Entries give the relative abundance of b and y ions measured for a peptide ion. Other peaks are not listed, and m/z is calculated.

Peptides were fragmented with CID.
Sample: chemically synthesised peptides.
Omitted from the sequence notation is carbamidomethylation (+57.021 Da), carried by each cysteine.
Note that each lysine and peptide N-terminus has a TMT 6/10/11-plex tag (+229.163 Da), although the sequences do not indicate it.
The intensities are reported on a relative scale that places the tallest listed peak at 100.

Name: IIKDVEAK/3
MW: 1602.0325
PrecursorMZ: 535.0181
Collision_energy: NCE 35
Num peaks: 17
188.6415 1 y1²⁺
288.6814 1 y3²⁺
343.2543 10 b1
376.2757 15 y1
407.3018 9 b3²⁺
447.3128 18 y2
456.3383 5 b2
464.8152 100 b4²⁺
514.3494 25 b5²⁺
574.3580 12 y6²⁺
576.3555 14 y3
578.8707 18 b6²⁺
614.3893 14 b7²⁺
630.9000 31 y7²⁺
675.4238 43 y4
790.4508 4 y5
928.6232 2 b4

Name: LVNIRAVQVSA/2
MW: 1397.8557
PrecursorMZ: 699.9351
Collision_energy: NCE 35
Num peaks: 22
343.2543 21 b1
404.2140 3 y4
413.2790 10 b5²⁺
442.3227 13 b2
448.7976 6 b6²⁺
498.3318 9 b7²⁺
528.8116 2 y10²⁺
556.3656 18 b3
562.3611 100 b8²⁺
574.3195 1 y6
611.8953 67 b9²⁺
655.4113 66 b10²⁺
669.4497 14 b4
730.4206 7 y7
825.5508 4 b5
843.5047 7 y8
896.5879 2 b6
957.5476 20 y9
995.6563 8 b7
1056.6160 35 y10
1123.7148 9 b8
1222.7833 3 b9

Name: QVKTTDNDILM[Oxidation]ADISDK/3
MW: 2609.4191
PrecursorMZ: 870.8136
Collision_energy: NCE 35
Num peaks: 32
376.2757 56 y1
407.7812 4 b3²⁺
457.2972 4 b2
491.3027 12 y2
566.3423 64 b6²⁺
569.3048 4 y8²⁺
578.3347 40 y3
623.3638 4 b7²⁺
680.8773 88 b8²⁺
683.3603 4 y10²⁺
691.4188 48 y4
737.4193 52 b9²⁺
793.9614 100 b10²⁺
797.8952 8 y12²⁺
806.4457 36 y5
814.5551 8 b3
848.4191 12 y13²⁺
877.4828 20 y6
902.9976 16 b12²⁺
960.5110 92 b13²⁺
1017.0531 40 b14²⁺
1024.5182 20 y7
1060.5691 8 b15²⁺
1077.5719 12 y15²⁺
1118.0826 40 b16²⁺
1131.6774 4 b6
1137.6023 16 y8
1250.6864 16 y9
1365.7133 4 y10
1473.8313 8 b9
1479.7562 12 y11
1586.9154 12 b10

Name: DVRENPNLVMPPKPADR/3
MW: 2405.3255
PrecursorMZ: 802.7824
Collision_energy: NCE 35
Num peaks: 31
345.1971 11 b1
422.2297 3 b5²⁺
458.2358 8 y4
505.3032 36 y7²⁺
527.7776 19 b7²⁺
570.8235 36 y8²⁺
584.3196 44 b8²⁺
620.3577 6 y9²⁺
633.8538 64 b9²⁺
676.8997 8 y10²⁺
699.3741 86 b10²⁺
729.4092 6 b4
747.9005 6 b11²⁺
839.4691 6 y13²⁺
843.4522 6 b5
903.9903 6 y14²⁺
912.5464 14 y6
975.0558 11 b13²⁺
1009.5992 81 y7
1023.5822 3 b14²⁺
1031.5751 39 y16²⁺
1054.5479 6 b7
1059.1007 3 b15²⁺
1116.6141 100 b16²⁺
1140.6396 22 y8
1167.6320 3 b8
1239.7081 11 y9
1266.7003 6 b9
1352.7921 3 y10
1397.7408 17 b10
1563.8878 3 y12

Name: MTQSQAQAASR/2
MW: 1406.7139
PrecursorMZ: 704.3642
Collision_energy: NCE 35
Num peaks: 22
302.1641 6 y6²⁺
333.1881 19 y3
361.2107 53 b1
366.1934 6 y7²⁺
404.2252 22 y4
462.2584 25 b2
473.7387 9 y9²⁺
524.2625 3 y10²⁺
532.2838 9 y5
590.3170 53 b3
603.3209 34 y6
677.3490 47 b4
731.3795 6 y7
805.4075 44 b5
818.4115 34 y8
876.4446 41 b6
946.4701 25 y9
1004.5032 22 b7
1047.5178 100 y10
1075.5404 25 b8
1146.5775 25 b9
1233.6095 31 b10

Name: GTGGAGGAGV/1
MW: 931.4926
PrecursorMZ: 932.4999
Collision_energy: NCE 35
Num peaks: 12
287.1917 3 b1
360.1878 5 y5
388.2393 12 b2
445.2608 11 b3
502.2823 28 b4
545.2678 26 y8
573.3194 38 b5
630.3409 39 b6
646.3155 4 y9
687.3623 62 b7
758.3994 100 b8
815.4209 62 b9

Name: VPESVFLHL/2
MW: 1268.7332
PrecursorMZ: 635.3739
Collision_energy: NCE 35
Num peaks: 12
269.1608 19 y2
329.2386 10 b1
382.2449 5 y3
529.3133 5 y4
555.3340 21 b3
569.8265 63 b8²⁺
642.3660 3 b4
715.4138 3 y6
741.4344 21 b5
888.5028 34 b6
941.5091 18 y8
1001.5869 100 b7

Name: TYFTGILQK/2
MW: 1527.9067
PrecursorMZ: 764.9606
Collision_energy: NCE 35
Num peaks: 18
331.2179 17 b1
376.2757 43 y1
494.2812 23 b2
504.3343 28 y2
518.3236 1 y7²⁺
599.8553 2 y8²⁺
617.4184 44 y3
641.3496 29 b3
730.5024 14 y4
742.3973 100 b4
787.5239 37 y5
799.4188 20 b5
888.5716 39 y6
912.5028 36 b6
1025.5869 25 b7
1035.6400 31 y7
1153.6455 22 b8
1198.7034 23 y8

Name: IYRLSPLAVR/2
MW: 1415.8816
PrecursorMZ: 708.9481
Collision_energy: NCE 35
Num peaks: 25
274.1874 4 y2
321.7003 1 y6²⁺
343.2543 26 b1
345.2245 19 y3
431.7710 5 b5²⁺
456.2929 2 y8²⁺
458.3085 9 y4
480.2974 4 b6²⁺
506.3176 11 b2
536.8395 11 b7²⁺
537.8246 8 y9²⁺
555.3613 17 y5
572.3580 57 b8²⁺
621.8922 100 b9²⁺
642.3933 22 y6
662.4187 22 b3
755.4774 23 y7
775.5027 11 b4
862.5348 14 b5
911.5785 7 y8
959.5876 3 b6
1072.6716 9 b7
1074.6418 33 y9
1143.7087 18 b8
1242.7771 68 b9

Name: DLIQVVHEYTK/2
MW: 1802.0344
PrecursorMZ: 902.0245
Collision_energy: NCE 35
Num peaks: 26
345.1971 30 b1
376.2757 15 y1
453.7478 1 y5²⁺
458.2812 31 b2
477.3234 19 y2
571.3653 40 b3
582.3347 2 b8²⁺
616.8455 3 y8²⁺
640.3867 54 y3
663.8664 2 b9²⁺
673.3875 3 y9²⁺
699.4238 72 b4
714.3903 3 b10²⁺
729.9295 17 y10²⁺
769.4293 48 y4
798.4922 100 b5
906.4882 13 y5
1005.5566 63 y6
1034.6196 23 b7
1104.6251 25 y7
1163.6622 23 b8
1232.6836 29 y8
1326.7255 7 b9
1345.7677 13 y9
1427.7732 3 b10
1458.8518 8 y10